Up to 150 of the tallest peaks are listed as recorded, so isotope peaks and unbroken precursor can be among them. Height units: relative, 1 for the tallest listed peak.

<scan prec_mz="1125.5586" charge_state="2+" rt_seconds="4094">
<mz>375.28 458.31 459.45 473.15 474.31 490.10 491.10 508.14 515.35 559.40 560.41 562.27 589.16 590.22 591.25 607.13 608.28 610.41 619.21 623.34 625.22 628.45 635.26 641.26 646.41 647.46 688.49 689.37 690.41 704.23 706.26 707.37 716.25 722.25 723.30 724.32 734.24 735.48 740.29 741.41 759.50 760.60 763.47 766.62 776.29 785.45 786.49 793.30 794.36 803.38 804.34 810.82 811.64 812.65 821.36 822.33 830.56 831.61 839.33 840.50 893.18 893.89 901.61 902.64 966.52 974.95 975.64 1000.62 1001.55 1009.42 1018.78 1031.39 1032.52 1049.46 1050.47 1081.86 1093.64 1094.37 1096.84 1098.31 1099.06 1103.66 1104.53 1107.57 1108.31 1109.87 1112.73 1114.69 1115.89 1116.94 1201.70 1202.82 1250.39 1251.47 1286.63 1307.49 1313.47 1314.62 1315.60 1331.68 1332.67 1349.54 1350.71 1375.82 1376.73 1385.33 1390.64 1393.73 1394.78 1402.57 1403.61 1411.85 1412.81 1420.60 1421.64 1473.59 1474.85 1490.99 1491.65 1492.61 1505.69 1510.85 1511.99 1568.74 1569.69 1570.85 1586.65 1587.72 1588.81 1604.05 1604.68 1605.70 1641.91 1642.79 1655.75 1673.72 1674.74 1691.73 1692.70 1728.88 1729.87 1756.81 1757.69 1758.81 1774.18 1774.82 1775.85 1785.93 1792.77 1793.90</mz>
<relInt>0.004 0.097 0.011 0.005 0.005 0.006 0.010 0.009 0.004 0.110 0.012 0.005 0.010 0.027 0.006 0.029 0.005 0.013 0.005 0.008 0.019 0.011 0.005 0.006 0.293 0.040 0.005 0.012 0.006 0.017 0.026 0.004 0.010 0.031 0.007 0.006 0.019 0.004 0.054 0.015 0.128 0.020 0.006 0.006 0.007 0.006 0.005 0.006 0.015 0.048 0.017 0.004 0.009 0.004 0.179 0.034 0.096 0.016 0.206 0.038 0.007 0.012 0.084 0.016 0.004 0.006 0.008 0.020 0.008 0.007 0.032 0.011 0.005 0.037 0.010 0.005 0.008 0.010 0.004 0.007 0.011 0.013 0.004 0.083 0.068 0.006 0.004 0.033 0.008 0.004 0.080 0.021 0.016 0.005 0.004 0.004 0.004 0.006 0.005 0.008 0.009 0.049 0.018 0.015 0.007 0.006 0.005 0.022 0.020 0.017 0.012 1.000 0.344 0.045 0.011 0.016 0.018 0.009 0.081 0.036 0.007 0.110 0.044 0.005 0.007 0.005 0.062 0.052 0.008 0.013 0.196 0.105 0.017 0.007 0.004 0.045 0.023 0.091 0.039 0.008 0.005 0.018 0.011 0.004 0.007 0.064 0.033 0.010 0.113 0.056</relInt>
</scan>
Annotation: 458.31 y4 | 459.45 y4 M+1 | 559.40 y5 | 560.41 y5 M+1 | 646.41 y6 | 647.46 y6 M+1 | 722.25 b7-H2O | 723.30 b7-H2O M+1 | 740.29 b7 | 741.41 b7 M+1 | 759.50 y7 | 760.60 y7 M+1 | 821.36 b8-H2O | 822.33 b8-H2O M+1 | 830.56 y8 | 831.61 y8 M+1 | 839.33 b8 | 840.50 b8 M+1 | 901.61 y9 | 902.64 y9 M+1 | 1000.62 y10 | 1001.55 y10 M+1 | 1018.78 y20++ | 1049.46 b10 | 1050.47 b10 M+1 | 1114.69 y11 | 1115.89 y11 M+1 | 1201.70 y12 | 1202.82 y12 M+1 | 1349.54 b13 | 1350.71 b13 M+1 | 1393.73 y14-H2O | 1394.78 y14-H2O M+1 | 1411.85 y14 | 1412.81 y14 M+1 | 1420.60 b14 | 1421.64 b14 M+1 | 1491.65 b15 | 1492.61 b15 M+1 | 1510.85 y15 | 1511.99 y15 M+1 | 1586.65 b16-H2O | 1604.68 b16 | 1605.70 b16 M+1 | 1673.72 b17-H2O | 1691.73 b17 | 1692.70 b17 M+1 | 1774.82 b18-H2O | 1792.77 b18 | 1793.90 b18 M+1
Candidate sequences:
  VDSYGSMVPISNVAALSTPDAR, probability 0.99
Chemical formula: C96H156N26O34S
Theoretical neutral mass: 2249.0998 Da
Matched intensity: 79%
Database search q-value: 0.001
Protein: Ribosome-recycling factor (frr, Q8A5J0)
Protein positions: 44-65
Taxon: Bacteroides thetaiotaomicron

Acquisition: The sample comes from Bacteroides thetaiotaomicron. Bacteroides thetaiotaomicron strain 3731 was grown on seaweed-derived carrageenan or galactose as the sole carbon source, in triplicate. Soluble, secreted and membrane proteomes were enriched and analysed by LC-MS/MS to find proteins used in seaweed polysaccharide degradation. Recorded for this sample: strain: 3731. The protease used was trypsin. MS instrument: LTQ Orbitrap Classic | fragmentation: CID. Fragment m/z values are accurate only to about 0.5.